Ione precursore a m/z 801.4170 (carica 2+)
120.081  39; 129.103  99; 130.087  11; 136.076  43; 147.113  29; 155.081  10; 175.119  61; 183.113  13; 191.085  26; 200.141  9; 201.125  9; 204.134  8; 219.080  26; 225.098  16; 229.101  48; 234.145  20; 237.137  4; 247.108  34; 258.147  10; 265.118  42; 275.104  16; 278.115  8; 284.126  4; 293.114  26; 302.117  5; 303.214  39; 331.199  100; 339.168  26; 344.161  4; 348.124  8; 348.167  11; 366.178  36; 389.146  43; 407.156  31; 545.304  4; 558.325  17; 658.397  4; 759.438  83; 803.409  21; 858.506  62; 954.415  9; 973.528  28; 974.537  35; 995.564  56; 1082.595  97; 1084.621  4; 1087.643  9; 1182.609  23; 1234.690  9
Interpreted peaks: 136.076 [Y immonium], 175.119 [y(1)], 183.113 [int(IS-H2O)], 201.125 [int(IS)], 225.098 [int(SH)], 237.137 [int(HV)], 265.118 [a(2)], 275.104 [b(2)-H2O], 278.115 [int(YN)], 293.114 [b(2)], 389.146 [b(3)-H2O], 407.156 [b(3)], 545.304 [y(4)], 759.438 [y(6)], 858.506 [y(7)], 995.564 [y(8)], 1082.595 [y(9)]
Peptide: EYNISHVTIQIER
Est. probability: 99%
Modifications: none
Calculated monoisotopic mass: 1600.8209 Da
Explained intensity: 45%
Source protein: Metal tolerance protein 1 (MTP1, Q9ZT63)
Position in protein: 386-398
Taxon: Arabidopsis thaliana
Precursor neutral mass: 1600.819 Da

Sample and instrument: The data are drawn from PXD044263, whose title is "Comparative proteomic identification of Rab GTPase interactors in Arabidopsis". Origin (species): Arabidopsis thaliana. The study sought candidate interactors of post-Golgi Rab GTPases in Arabidopsis roots. GFP-tagged RAB-A5c, RAB-A2a and RAB-G3f were pulled down with anti-GFP beads from crosslinked microsomes, with untagged wild-type Col-0 plants as control, about three replicates per line. Interactor lists were ranked by comparing the proteomes. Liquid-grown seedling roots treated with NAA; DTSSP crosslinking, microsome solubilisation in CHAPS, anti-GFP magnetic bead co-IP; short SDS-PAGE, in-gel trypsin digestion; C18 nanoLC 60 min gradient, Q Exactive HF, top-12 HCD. The sample: strain: Col-0; material: roots; treatment: naphthyl acetic acid; dose: 5 µM; time: 3 days after treatment (17 days growth); medium: 0.3x Murashige and Skoog, 1% sucrose, liquid; extract: anti-GFP co-immunoprecipitation of crosslinked microsomes. The peptides come from proteins digested with trypsin.